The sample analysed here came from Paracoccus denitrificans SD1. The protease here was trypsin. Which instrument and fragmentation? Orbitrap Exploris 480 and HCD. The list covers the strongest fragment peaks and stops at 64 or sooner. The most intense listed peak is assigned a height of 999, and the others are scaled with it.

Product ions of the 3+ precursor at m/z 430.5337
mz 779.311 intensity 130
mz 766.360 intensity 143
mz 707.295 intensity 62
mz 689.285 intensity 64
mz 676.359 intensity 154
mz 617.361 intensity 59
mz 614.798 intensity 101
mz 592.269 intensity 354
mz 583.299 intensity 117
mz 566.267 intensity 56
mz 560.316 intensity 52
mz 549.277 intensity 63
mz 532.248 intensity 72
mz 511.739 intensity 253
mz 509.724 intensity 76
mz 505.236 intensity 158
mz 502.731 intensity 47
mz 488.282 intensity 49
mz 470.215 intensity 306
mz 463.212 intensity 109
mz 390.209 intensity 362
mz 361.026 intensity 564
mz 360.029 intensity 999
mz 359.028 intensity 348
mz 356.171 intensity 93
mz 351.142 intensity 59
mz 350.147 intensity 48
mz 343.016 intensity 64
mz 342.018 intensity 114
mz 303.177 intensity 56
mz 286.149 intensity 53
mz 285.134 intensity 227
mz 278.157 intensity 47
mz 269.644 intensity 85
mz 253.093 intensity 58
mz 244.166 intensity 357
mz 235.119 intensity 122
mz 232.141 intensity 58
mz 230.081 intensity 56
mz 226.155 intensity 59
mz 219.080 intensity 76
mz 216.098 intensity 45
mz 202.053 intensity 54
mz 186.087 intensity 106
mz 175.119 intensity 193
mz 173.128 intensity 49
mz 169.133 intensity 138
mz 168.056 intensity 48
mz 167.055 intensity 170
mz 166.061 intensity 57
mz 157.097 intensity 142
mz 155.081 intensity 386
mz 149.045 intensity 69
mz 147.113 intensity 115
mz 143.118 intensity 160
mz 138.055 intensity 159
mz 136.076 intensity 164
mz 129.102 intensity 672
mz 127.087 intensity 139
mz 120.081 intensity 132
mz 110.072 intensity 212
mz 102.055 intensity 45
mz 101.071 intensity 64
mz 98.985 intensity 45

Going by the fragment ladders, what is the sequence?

The precursor ion (m/z 430.5337, charge 3+) has a neutral mass of 1288.579 Da.

Reading the y ions from the C-terminus, with water plus a proton (19.018) as the start:
y1 175.119: +156.101 = R
y2 303.177: +128.058 = Q
y3 390.209: +87.032 = S
y4 505.236: +115.027 = D
y5 592.269: +87.033 = S
y6 707.295: +115.026 = D
How far from the last y ion to MH+? 582.29 = a gap of unknown composition

b-ion series, N-terminus onward, starting at 1.007 (a proton):
b2 285.134: +284.127 = maybe F + H; order not shown
b3 356.171: +71.037 = A
b4 470.215: +114.044 = N
b5 583.299: +113.084 = L/I

So far the sequence reads <284.127>ANLDSDSQR, with masses in place of the unread parts. Read L as L or I.

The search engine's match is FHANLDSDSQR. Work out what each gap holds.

The gap of 284.127 is FH, calculated 284.127.
Its calculated mass is 1288.580 Da, and the precursor gives 1288.579.

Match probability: 99%
Interpreted peaks: 101.071 -> Imm-Q; 110.072 -> Imm-H; 120.081 -> Imm-F; 175.119 -> y1; 285.134 -> b2; 286.149 -> y2-NH3; 303.177 -> y2; 356.171 -> b3; 390.209 -> y3; 470.215 -> b4; 505.236 -> y4; 566.267 -> b5-NH3; 583.299 -> b5; 592.269 -> y5; 689.285 -> y6-H2O; 707.295 -> y6